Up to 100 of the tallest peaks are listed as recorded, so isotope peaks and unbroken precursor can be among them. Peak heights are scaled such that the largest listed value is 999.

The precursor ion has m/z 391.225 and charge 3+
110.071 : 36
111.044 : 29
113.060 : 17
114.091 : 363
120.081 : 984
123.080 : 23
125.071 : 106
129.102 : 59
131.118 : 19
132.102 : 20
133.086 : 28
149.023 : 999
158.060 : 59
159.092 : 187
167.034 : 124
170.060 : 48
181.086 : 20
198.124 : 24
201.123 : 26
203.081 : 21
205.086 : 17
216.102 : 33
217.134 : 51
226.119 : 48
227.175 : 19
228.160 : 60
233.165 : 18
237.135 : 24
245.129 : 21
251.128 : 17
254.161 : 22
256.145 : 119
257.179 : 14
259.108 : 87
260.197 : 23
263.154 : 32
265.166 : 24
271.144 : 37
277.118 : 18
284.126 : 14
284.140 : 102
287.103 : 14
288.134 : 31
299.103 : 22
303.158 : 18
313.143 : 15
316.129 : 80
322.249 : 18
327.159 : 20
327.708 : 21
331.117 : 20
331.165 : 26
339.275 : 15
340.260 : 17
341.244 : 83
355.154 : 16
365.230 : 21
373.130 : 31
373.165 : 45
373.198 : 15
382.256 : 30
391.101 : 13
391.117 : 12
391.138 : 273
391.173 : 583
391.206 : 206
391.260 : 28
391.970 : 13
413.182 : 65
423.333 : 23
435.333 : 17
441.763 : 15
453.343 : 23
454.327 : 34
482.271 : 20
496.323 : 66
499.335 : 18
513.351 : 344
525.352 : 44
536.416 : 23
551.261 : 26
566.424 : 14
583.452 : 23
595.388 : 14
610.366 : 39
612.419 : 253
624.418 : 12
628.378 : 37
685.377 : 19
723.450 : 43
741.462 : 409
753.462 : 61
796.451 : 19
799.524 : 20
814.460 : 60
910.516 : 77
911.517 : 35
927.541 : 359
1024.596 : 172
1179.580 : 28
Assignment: FPWEVPRKL (99%)
Modified residues: none
Molecular formula: C58H86N14O12
Intensity explained: 48%
Backbone bonds with an ion: 7 of 8
From protein: S-adenosylmethionine synthase isoform type-1 (MAT1A, Q00266)
Position in protein: 385-393
Taxon: Homo sapiens
Observed mass: 1170.653 Da
Stretches of unproven order: P6-R7
Interpreted peaks:
132.102: y1
260.197: y2
513.351: y4
257.179: y4^2
612.419: y5
741.462: y6
927.541: y7
1024.596: y8
245.129: b2
114.091: y1-H2O
496.323: y4-NH3
595.388: y5-NH3
723.450: y6-H2O
910.516: y7-NH3
217.134: a2
254.161: internal PR
256.145: internal PW-CO
284.140: internal PW
288.134: internal WE-CO
316.129: internal WE
382.256: internal PRK
413.182: internal PWE
482.271: internal EVPR
120.081: Imm-F
159.092: Imm-W
911.517: y7-NH3+i

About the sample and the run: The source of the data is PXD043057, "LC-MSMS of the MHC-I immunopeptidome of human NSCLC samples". Source organism: Homo sapiens. These peptides were analyzed without prior protease digestion. Instrument = orbitrap.